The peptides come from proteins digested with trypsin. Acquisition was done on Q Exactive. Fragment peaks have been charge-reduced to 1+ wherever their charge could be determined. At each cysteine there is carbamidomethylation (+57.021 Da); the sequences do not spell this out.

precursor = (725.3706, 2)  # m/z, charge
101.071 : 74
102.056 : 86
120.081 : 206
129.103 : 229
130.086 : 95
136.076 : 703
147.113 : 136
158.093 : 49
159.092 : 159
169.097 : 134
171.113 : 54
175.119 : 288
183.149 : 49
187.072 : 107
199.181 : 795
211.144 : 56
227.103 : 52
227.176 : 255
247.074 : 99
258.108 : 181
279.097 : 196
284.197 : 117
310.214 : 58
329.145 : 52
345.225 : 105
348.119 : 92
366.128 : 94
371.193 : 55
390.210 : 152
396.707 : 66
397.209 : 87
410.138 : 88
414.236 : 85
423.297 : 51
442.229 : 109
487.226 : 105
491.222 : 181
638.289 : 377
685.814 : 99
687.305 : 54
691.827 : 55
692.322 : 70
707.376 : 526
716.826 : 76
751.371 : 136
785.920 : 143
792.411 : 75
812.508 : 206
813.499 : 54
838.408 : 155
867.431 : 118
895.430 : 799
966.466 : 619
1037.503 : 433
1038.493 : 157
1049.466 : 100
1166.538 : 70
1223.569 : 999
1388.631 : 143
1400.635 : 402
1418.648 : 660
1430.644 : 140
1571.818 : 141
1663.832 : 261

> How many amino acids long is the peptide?
Residues: 15.

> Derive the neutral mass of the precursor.
1448.727 Da, where the mass equals 2 times (m/z − 1.00728).

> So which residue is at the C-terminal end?
Residue: arginine (R).

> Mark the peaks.
y13 (1223.569), y9 (895.430), a2 (199.181), y10 (966.466), y11 (1037.503), y6 (638.289), y1 (175.119), b2 (227.176), F immonium (120.081), int GEA (258.108), y5 (491.222), y8 (838.408), y7 (751.371), b3 (284.197), int GE (187.072), E immonium (102.056), y12 (1166.538), int IGEA (371.193), int IG (171.113), int GEAA (329.145), y1-17 (158.093)

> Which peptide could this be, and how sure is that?
LIGEAAGSLFGGSDR
Chance of being right: 99%

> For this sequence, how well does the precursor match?
Error +0.5 ppm vs. calculated m/z 725.3703.

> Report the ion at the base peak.
It is y13 at m/z 1223.569: the last 13 residues (GEAAGSLFGGSDR), charge 1+.